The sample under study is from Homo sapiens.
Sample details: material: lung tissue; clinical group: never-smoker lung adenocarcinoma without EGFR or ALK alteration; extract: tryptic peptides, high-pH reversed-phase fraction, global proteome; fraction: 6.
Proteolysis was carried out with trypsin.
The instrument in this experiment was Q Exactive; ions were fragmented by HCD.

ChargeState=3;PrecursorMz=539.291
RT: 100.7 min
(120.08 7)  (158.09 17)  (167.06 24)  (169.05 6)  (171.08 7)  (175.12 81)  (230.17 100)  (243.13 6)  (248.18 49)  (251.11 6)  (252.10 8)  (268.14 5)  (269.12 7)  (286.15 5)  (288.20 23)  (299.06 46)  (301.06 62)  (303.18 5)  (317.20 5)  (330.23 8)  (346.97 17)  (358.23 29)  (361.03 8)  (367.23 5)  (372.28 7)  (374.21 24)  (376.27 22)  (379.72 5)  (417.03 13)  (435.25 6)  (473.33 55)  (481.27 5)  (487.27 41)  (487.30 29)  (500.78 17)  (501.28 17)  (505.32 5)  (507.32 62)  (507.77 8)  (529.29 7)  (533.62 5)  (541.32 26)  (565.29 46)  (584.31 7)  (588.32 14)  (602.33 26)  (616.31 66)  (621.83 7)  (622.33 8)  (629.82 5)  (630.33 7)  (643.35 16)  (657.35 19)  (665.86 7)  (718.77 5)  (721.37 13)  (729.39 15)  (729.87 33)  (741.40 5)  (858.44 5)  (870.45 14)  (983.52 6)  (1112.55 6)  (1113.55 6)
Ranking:
* [+229.1629]-QEELERDLAQR (very high, 99%)
Modifications: a TMT 6/10/11-plex tag on the N-terminus
Elemental formula: C64[13C]4H115N20[15N]O24
Calculated monoisotopic mass: 1614.8528 Da
Explained intensity: 55%
Cleavages seen: 10 of 10
Protein match: TRIO and F-actin-binding protein (TRIOBP, Q9H2D6)
Organism: Homo sapiens
Neutral mass: 1614.851 Da
Identified fragments: 230.17 = cleaved tag, 175.12 = y1, 616.31 = b3, 565.29 = b7 2+, 487.27 = b2, 358.23 = b1, 487.30 = y4, 602.33 = y5, 374.21 = y3, 657.35 = b9 2+, 501.28 = y8 2+ isotope, 500.78 = y8 2+, 158.09 = y1-NH3, 729.39 = b4, 870.45 = y7-NH3, 588.32 = a3, 721.37 = b10 2+, 507.77 = b6 2+, 622.33 = b8 2+ isotope, 330.23 = a1, 630.33 = y10 2+ isotope, 584.31 = y5-H2O, 621.83 = b8 2+, 1113.55 = b7-NH3 isotope, 243.13 = EL internal, 1112.55 = b7-NH3, 983.52 = y8-NH3, 303.18 = y2, 533.62 = precursor-NH3 3+, 629.82 = y10 2+, 858.44 = b5, 741.40 = y6-NH3, 286.15 = y2-NH3, 379.72 = y6 2+